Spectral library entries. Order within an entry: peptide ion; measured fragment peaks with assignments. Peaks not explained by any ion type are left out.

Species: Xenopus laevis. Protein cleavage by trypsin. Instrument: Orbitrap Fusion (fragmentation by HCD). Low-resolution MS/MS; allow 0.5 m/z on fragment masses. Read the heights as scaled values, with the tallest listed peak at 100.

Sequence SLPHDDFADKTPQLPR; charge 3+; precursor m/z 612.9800
173.1  62.9 a2
272.1  15.3 y2
305.5  32.9 y5^2+
385.2  35.3 y3
513.3  33.2 y4
514.2  35.4 y13^3+
546.4  48.4 y14^3+
586.9  13.5 y10^2+
610.3  100.0 y5
702.0  16.0 y12^2+
711.2  16.5 y6
770.4  26.7 y13^2+
819.1  45.3 y14^2+
839.5  8.0 y7
998.4  10.5 b9
1172.6  2.0 y10
1287.6  6.2 y11
1288.6  4.5 y11 isotope
1402.7  4.6 y12
Conf.: high, 99%

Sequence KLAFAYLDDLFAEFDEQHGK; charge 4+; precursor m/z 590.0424
120.2  21.8 Imm-F
129.1  26.4 y1-18
136.1  100.0 Imm-Y
231.1  20.0 b4^2+
313.1  10.4 b3
341.1  28.2 y3
403.3  11.5 y10^3+
495.1  12.7 y8^2+
531.3  60.4 b5
555.3  20.4 y14^3+
604.4  31.9 y10^2+
694.3  56.0 b6
695.4  24.1 b6 isotope
713.2  22.4 y6
714.3  12.9 y6 isotope
807.4  12.7 b7
860.4  32.1 y7
861.4  12.6 y7 isotope
949.4  6.4 y16^2+
971.4  7.6 y8-18
989.4  28.0 y8
1037.5  16.6 b9
1038.5  6.9 b9 isotope
1042.5  6.4 y9-18
1060.4  49.7 y9
1061.3  17.4 y9 isotope
1150.7  3.5 b10
1189.5  3.6 y10-18
1207.5  16.3 y10
Conf.: high, 99%

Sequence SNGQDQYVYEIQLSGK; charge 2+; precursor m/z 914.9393
129.1  100.0 y1-18
136.1  22.7 Imm-Y
147.1  20.6 y1
242.2  14.3 b3-17
259.2  14.3 b3
291.2  24.8 y3
370.1  14.8 b4-17
404.3  17.5 y4
515.2  14.4 y5-17
532.3  14.2 y5
630.3  14.3 b6
645.3  14.3 y6
774.5  12.7 y7
937.5  25.5 y8
1036.6  28.2 y9
1037.5  17.6 y9 isotope
1199.6  20.4 y10
1442.8  11.3 y12
1443.7  7.6 y12 isotope
1553.7  2.2 y13-17
1627.7  2.1 y14
Conf.: high, 99%

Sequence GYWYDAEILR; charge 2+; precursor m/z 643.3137
136.0  25.7 Imm-Y
159.0  100.0 Imm-W
175.1  24.8 y1
193.1  25.7 a2
288.2  8.1 y2
401.3  11.1 y3
407.1  7.8 b3
530.3  9.9 y4
601.3  33.2 y5
602.3  14.2 y5 isotope
716.4  50.2 y6
879.4  57.2 y7
1065.5  23.1 y8
1066.5  12.8 y8 isotope
Conf.: high, 99%

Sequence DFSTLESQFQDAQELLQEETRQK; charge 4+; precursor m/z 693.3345
120.3  27.1 Imm-F
129.1  33.5 y1-18
235.1  100.0 a2
263.1  31.1 b2
431.3  13.1 y3
532.3  25.6 y4
572.7  22.4 y14^3+ or y9^2+
676.5  32.9 b12-18^2+
737.0  68.3 y12^2+
780.5  18.2 b7
785.5  28.5 y13-18^2+
794.6  61.9 y13^2+
849.6  16.8 y14-18^2+
858.7  62.8 y14^2+
918.5  47.4 y7
919.5  16.0 y7 isotope
932.2  58.1 y15^2+
1031.5  36.7 y8
1032.6  11.8 y8 isotope
1039.7  65.2 y17^2+
1104.2  9.9 y18^2+
1144.6  13.5 y9
1161.8  18.6 b20-18^2+
1401.8  4.4 y11
1569.6  2.1 y13-18
Conf.: high, 99%

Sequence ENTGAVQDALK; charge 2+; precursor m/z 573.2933
129.1  78.7 y1-18
147.0  72.0 y1
216.2  29.6 a2
226.1  49.3 b2-18
244.1  49.4 b2
260.2  22.8 y2
331.2  32.6 y3
384.1  73.8 b4-18
446.2  64.5 y4
564.5  44.5 precursor-18^2+
673.3  100.0 y6
674.3  52.3 y6 isotope
744.3  73.6 y7
745.4  27.5 y7 isotope
801.4  83.2 y8
802.4  38.6 y8 isotope
902.4  54.9 y9
Conf.: high, 99%